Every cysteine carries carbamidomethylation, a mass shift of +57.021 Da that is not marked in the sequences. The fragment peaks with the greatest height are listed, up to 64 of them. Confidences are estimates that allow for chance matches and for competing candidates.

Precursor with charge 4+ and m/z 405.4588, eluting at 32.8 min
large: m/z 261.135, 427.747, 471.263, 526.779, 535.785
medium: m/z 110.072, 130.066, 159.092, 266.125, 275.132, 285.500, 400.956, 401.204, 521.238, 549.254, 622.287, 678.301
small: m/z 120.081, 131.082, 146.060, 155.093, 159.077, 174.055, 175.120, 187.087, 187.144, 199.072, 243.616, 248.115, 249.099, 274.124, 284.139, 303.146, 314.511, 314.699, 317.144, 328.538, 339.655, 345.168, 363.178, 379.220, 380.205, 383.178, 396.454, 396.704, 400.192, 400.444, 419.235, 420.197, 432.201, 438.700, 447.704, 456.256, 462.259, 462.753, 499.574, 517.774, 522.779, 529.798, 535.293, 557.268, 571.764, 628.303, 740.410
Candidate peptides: {"HQPWQ(deam)SPERPLSR": "99%"}
PTMs: deamidation on Q5 | Elemental formula: C71H107N23O21 | Mass error: +3.0 ppm | Backbone bonds with an ion: 9 of 12 | Source protein: Zinc phosphodiesterase ELAC protein 2 (ELAC2, Q9BQ52) | Residues: 194-206
Assigned peaks: Imm-H at 110.072 | Imm-W at 159.092 | y1 at 175.120 | b2-H2O at 248.115 | b2-NH3 at 249.099 | b2 at 266.125 | b4 2+ at 275.132 | int(PW) at 284.139 | y7 3+ at 285.500 | y8 3+ at 314.511 | y5 2+ at 314.699 | b5 2+ at 339.655 | b3-H2O at 345.168 | b3 at 363.178 | y6 2+ at 379.220 | b9 3+ at 383.178 | prec-H2O 4+ at 400.956 | prec-NH3 4+ at 401.204 | y7-NH3 2+ at 419.235 | y7 2+ at 427.747 | y8-H2O 2+ at 462.259 | y8-NH3 2+ at 462.753 | y8 2+ at 471.263 | y9-H2O 2+ at 526.779 | y9 2+ at 535.785 | b4 at 549.254 | b5 at 678.301 | y6-NH3 at 740.410

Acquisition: Sample organism: Homo sapiens. Proteins were cut into peptides with trypsin. Acquired with HCD fragmentation.